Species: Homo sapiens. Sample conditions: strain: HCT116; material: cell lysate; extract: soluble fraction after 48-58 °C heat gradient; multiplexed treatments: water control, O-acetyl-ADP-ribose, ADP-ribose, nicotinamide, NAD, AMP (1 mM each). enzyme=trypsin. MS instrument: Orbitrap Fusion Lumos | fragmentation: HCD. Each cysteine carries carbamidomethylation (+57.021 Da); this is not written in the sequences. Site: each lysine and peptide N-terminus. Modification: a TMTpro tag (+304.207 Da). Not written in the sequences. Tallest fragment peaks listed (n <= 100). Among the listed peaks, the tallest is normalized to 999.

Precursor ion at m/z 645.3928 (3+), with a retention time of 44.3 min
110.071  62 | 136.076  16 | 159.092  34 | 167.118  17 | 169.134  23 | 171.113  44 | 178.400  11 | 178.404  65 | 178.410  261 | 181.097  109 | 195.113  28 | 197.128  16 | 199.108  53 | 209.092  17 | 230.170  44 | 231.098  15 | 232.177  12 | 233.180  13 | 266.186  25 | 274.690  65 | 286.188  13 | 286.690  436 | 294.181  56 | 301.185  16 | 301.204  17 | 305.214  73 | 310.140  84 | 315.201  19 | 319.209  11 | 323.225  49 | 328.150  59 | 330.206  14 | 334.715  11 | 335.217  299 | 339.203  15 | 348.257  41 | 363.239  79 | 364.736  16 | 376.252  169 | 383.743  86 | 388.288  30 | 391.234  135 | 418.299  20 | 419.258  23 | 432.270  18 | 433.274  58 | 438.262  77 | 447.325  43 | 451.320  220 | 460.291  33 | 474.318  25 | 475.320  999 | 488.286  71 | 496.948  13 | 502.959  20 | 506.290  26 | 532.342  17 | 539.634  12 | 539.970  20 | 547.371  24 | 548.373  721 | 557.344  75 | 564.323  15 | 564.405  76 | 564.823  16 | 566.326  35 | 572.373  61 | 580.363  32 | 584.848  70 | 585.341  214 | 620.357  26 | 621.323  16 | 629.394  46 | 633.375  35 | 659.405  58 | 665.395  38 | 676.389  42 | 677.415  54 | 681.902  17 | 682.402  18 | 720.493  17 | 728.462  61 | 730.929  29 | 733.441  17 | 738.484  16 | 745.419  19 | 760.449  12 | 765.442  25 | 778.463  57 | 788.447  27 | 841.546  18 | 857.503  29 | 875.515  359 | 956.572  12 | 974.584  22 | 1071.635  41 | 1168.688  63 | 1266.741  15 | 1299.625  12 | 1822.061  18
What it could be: {"AVPPPPPVPTEPK": "99%"}
Modifications: only the fixed ones; Chemical formula: C79[13C]14H150N16[15N]4O23; Monoisotopic mass: 1933.1534 Da; Share of listed intensity explained: 62%; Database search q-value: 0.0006; Protein's organism: Homo sapiens; Termini: one end was not made by the enzyme
Assignments:
internal PP-28	167.118
internal VP-28	169.134
internal PT-28	171.113
internal PT-18	181.097
internal PP	195.113
internal VP	197.128
internal PT	199.108
internal TE	231.098
y(2)^2	274.690
internal VPP	294.181
tag ion	305.214
internal PTE-18	310.140
internal PTE	328.150
y(3)-18^2	330.206
a(1)	348.257
b(1)	376.252
internal VPPP	391.234
y(5)^2	438.262
a(2)	447.325
y(1)	451.320
b(2)	475.320
internal PPPPV	488.286
y(2)	548.373
b(3)	572.373
y(8)^2	584.848
internal PPPPPV	585.341
internal PPVPTE	621.323
y(9)^2	633.375
y(3)-18	659.405
y(3)	677.415
y(10)^2	681.902
y(10)^2 iso1	682.402
y(4)-18	760.449
y(4)	778.463
y(5)-18	857.503
y(5)	875.515
y(6)-18	956.572
y(6)	974.584
y(7)	1071.635
y(8)	1168.688